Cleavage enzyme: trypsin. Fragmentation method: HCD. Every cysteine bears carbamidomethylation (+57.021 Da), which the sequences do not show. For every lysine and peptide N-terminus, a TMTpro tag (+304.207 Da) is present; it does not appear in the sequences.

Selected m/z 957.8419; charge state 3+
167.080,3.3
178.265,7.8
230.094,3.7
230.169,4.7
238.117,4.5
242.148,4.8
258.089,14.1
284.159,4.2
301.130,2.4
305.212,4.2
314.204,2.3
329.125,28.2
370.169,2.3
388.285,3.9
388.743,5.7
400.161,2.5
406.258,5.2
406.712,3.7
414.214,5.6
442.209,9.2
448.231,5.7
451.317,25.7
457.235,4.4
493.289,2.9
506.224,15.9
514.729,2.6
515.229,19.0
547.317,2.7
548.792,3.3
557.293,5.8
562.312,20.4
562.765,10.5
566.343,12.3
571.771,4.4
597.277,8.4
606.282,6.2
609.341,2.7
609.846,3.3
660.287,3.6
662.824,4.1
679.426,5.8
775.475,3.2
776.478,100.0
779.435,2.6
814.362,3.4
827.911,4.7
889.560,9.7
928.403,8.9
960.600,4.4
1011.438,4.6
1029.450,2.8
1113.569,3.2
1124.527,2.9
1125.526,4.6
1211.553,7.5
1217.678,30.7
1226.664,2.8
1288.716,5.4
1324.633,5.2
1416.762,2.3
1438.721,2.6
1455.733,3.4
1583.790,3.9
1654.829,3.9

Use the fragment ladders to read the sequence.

The precursor m/z of 957.8419 at charge 3+ translates to a neutral mass of 2870.504 Da.

y-ion ladder, read starting at the C-terminus, from H2O plus a proton (19.018):
y1 451.317: +432.299 = K(+304.21)
y2 566.343: +115.026 = D
y3 679.426: +113.083 = L/I
y4 776.478: +97.052 = P
y5 889.560: +113.082 = L/I
y6 960.600: +71.040 = A
y8 1217.678: +257.078 = a mass that would fit C(+57.02) + P
y9 1288.716: +71.038 = A
y10 1416.762: +128.046 = Q
Gap from the last y ion to MH+: 1454.75 = unidentified residues

b ladder (N-terminus first), start = proton (1.007):
b1 406.258: +405.251 = T with the terminal +304.21
b2 493.289: +87.031 = S
b3 660.287: +166.998 = S(+79.97)
b5 814.362: +154.075 = a mass that would fit G + P
b6 928.403: +114.041 = N
b7 1029.450: +101.047 = T
b? 1455.733: +426.283 = unidentified residues
b? 1583.790: +128.057 = Q
b? 1654.829: +71.039 = A

These singly charged ions give only part of the sequence: TSS[Phospho][gap 154.075]NT[gap 426.283]QA[gap 257.078]ALPLDK. Leu and Ile weigh the same, so both are written L.

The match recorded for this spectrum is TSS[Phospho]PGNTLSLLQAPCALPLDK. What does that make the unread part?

PG accounts for the 154.075 gap (calc. 154.074).
LSLL accounts for the 426.283 gap (calc. 426.284).
PC[Carbamidomethyl] accounts for the 257.078 gap (calc. 257.083).
Calculated mass 2870.511 Da; observed 2870.504 Da.

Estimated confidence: 98%
What each peak is: 776.478: y4; 1217.678: y8; 329.125: internal APC; 451.317: y1; 562.312: b3-H3PO4; 258.089: internal PC; 566.343: y2; 889.560: y5; 442.209: internal PCAL; 928.403: b6; 1211.553: b9-H2O; 679.426: y3; 388.743: y4^2; 1288.716: y9; 1324.633: b10-H2O; 406.258: b1; 242.148: internal LQ; 1011.438: b7-H2O; 960.600: y6; 305.212: whole tag; 1583.790: b12; 1654.829: b13; 230.094: internal PC-CO; 660.287: b3; 814.362: b5; 1455.733: b11; 609.846: y8^2+i; 493.289: b2; 1124.527: b8-H2O; 1029.450: b7; 609.341: y8^2; 400.161: internal APCA; 314.204: internal LSL; 1416.762: y10; 370.169: internal PGNT